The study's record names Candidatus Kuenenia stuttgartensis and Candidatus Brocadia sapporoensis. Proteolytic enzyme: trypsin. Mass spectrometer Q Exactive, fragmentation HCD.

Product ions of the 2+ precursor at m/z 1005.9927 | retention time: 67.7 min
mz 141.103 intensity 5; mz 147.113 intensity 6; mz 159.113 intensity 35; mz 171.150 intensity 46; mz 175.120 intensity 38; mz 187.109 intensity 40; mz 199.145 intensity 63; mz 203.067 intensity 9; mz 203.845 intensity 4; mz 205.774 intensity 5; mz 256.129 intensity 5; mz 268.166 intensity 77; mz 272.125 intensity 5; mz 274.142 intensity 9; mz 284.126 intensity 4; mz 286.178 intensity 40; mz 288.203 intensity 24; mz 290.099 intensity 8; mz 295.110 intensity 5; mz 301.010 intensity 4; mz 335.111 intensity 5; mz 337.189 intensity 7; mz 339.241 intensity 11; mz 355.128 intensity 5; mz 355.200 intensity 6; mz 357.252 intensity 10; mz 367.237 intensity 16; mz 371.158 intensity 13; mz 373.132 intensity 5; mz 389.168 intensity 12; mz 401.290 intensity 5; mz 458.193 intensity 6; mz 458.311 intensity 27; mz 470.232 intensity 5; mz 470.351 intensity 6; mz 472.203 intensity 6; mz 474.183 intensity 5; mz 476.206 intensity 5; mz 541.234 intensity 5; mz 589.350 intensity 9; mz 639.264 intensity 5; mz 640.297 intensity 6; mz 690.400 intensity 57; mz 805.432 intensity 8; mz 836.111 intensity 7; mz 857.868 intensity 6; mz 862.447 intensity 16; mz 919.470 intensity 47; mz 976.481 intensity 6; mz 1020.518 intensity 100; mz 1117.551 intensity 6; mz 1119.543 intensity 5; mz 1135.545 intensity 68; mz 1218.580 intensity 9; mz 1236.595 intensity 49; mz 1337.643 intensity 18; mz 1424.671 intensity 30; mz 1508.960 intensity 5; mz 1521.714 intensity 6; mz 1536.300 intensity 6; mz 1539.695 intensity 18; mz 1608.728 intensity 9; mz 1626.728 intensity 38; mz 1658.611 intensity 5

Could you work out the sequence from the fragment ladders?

Precursor: m/z 1005.9927; charge: 2+; neutral mass: 2009.971 Da.

Stepping through the y ions from the C-terminus, beginning from water plus a proton (19.018):
y1 175.120: +156.102 = R
y2 288.203: +113.083 = L/I
y3 401.290: +113.087 = L/I
y4 458.311: +57.021 = G
y5 589.350: +131.039 = M
y6 690.400: +101.050 = T
y7 805.432: +115.032 = D
y8 862.447: +57.015 = G
y9 919.470: +57.023 = G
y10 1020.518: +101.048 = T
y11 1135.545: +115.027 = tentatively D
y12 1236.595: +101.050 = T
y13 1337.643: +101.048 = T
y14 1424.671: +87.028 = S
y15 1539.695: +115.024 = D
y16 1626.728: +87.033 = S
Last y -> MH+ (whole peptide): 384.25 = a stretch of undetermined residues

The b series goes from the N-terminus, and its starting value is a proton (1.007):
b2 199.145: +198.138 = tentatively V + V
b3 286.178: +87.033 = S

Across the two ladders, b 286.178 to the complement of y 1626.728: 99.08 = V

Partial sequence: (198.138 Da)SVSDSTT(115.027 Da)TGGDTMGLLR. Each L may be isoleucine.

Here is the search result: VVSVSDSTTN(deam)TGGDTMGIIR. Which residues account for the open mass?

The gap of 198.138 is VV, calculated 198.137.
The gap of 115.027 is N(deam), calculated 115.027.
The peptide's calculated mass is 2009.958 Da.

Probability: 99%
Interpreted peaks: y(1) 175.120 | y(2) 288.203 | y(3) 401.290 | y(4) 458.311 | y(5) 589.350 | y(6) 690.400 | y(7) 805.432 | y(8) 862.447 | y(9) 919.470 | y(10) 1020.518 | y(11) 1135.545 | y(12) 1236.595 | y(13) 1337.643 | y(14) 1424.671 | y(15) 1539.695 | y(16) 1626.728 | b(2) 199.145 | b(3) 286.178 | y(12)-H2O 1218.580 | y(16)-H2O 1608.728 | b(3)-H2O 268.166 | b(4)-H2O 367.237 | a(2) 171.150 | int(VS-CO) 159.113 | int(VS) 187.109 | int(SD) 203.067 | int(SVS-H2O) 256.129 | int(SVS) 274.142 | int(SDS) 290.099 | int(SVSD) 389.168